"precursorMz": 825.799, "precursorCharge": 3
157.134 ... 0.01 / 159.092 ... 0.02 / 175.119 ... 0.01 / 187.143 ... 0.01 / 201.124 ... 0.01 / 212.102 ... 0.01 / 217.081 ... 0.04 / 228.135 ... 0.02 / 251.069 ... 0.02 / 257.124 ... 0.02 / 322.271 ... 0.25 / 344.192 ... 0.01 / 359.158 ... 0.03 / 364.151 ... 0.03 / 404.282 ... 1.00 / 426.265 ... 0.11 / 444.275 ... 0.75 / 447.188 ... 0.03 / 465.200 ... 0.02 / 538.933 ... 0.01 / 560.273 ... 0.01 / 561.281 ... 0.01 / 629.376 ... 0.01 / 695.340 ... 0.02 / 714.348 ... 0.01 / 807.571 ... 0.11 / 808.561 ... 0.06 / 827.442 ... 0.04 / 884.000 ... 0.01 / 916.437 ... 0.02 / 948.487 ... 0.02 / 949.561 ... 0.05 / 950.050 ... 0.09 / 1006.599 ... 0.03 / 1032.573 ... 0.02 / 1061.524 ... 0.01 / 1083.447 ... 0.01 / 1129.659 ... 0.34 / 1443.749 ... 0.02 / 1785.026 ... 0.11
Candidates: {"SEFTILATVQQKPSTSGVILSIR": 0.90}
Calculated mass: 2474.3744 Da
Explained intensity: 19%
Backbone bonds with an ion: 8 of 22
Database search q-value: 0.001
Organism: Homo sapiens
Peaks accounted for:
  1129.659 y(11)
  1785.026 y(17)
  949.561 y(18)++
  217.081 b(2)
  447.188 b(4)-H2O
  364.151 b(3)
  465.200 b(4)
  560.273 b(5)-H2O
  629.376 y(12)++
  175.119 y(1)

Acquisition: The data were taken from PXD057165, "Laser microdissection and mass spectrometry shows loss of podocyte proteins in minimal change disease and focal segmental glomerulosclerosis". Sample from Homo sapiens. FFPE kidney sections on PEN slides, deparaffinized; glomeruli laser-microdissected; proteins extracted by heating at 98°C in Tris/zwittergent, reduced with TCEP, alkylated with iodoacetamide, digested with trypsin/LysC; label-free LC-MS/MS on Q Exactive. Recorded for this sample: material: kidney glomeruli (laser-microdissected, FFPE biopsy); clinical group: membranous nephropathy. Protein digestion was performed with trypsin. The measurements were made on Q Exactive.